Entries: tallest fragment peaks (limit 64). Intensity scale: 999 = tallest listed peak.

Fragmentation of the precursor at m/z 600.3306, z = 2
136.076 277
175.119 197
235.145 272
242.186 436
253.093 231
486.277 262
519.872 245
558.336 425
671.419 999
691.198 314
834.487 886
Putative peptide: IDHYIVQK[Formyl]R, probability 85% or something else, probability 15%
Modified residues: formylation on K8
Chemical formula: C54H86N16O15
Precursor mass error: +0.7 ppm
Share of listed intensity explained: 72%
Bond coverage: 5 of 8
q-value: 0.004
Protein match: Titin (Ttn, A2ASS6)
Location: 23376-23384
Taxon: Mus musculus
Neutral mass: 1198.647 Da
Residues the ladder does not order: I1-D2, V6-K8
Peak identities: 671.419 (y5); 834.487 (y6); 558.336 (y4); 136.076 (immonium Y); 486.277 (y7 2+); 253.093 (DH internal); 175.119 (y1)

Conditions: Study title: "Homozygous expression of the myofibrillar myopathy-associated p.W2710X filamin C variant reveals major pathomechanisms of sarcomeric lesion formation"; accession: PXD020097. Sample origin: Mus musculus. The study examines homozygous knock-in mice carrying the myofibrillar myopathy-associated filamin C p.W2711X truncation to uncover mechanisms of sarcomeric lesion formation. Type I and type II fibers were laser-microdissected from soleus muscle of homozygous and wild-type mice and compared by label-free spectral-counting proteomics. The protein sample was treated with trypsin for digestion. Spectra were acquired on Q Exactive.